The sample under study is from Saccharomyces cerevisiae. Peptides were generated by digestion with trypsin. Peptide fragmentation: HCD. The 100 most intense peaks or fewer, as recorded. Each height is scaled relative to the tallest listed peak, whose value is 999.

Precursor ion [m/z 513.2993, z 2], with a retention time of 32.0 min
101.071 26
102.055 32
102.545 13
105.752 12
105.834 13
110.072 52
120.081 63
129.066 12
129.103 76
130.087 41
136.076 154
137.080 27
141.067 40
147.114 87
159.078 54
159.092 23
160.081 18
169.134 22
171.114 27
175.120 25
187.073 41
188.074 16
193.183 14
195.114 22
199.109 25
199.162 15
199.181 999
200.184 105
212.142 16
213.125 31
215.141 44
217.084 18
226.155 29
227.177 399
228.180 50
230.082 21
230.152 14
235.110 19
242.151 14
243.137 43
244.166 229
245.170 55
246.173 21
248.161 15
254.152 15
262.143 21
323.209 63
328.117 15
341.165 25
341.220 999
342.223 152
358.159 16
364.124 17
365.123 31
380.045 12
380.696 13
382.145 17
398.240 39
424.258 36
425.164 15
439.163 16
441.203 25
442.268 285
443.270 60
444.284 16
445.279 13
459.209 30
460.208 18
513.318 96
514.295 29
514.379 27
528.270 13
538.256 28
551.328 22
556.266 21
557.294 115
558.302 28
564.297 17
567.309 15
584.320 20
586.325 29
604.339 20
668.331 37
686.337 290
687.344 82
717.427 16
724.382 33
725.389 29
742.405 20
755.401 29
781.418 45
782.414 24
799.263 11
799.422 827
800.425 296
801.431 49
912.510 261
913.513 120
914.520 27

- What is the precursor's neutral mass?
  1024.584 Da, the result of (m/z minus 1.00728) times 2.

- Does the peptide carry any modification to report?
  No, none.

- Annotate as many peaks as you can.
  102.055: Imm-E, 129.103: y1-18, 130.087: y1-17, 147.114: y1, 171.114: internal-TP-28, 195.114: internal-PP, 199.109: internal-TP, 199.181: a2, 200.184: a2 13C, 213.125: y4-17^2, 215.141: internal-LE-28, 217.084: internal-DT, 226.155: y2-18, 227.177: b2, 228.180: b2 13C, 243.137: internal-LE, 244.166: y2, 245.170: y2 13C, 246.173: y2 13C2, 323.209: y3-18, 341.220: y3, 342.223: y3 13C, 424.258: y4-18, 442.268: y4, 443.270: y4 13C, 459.209: internal-LEDT, 460.208: internal-LEDT 13C, 557.294: y5, 558.302: y5 13C, 668.331: y6-18, 686.337: y6, 687.344: y6 13C, 781.418: y7-18, 782.414: y7-18 13C, 799.422: y7, 800.425: y7 13C, 801.431: y7 13C2, 912.510: y8, 913.513: y8 13C, 914.520: y8 13C2

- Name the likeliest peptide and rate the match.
  1) ILLEDTPPK	99%

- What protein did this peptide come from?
  Cytochrome c oxidase assembly protein COX20, mitochondrial (COX20, Q04935), residues 38 to 46.

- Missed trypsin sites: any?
  No missed cleavages.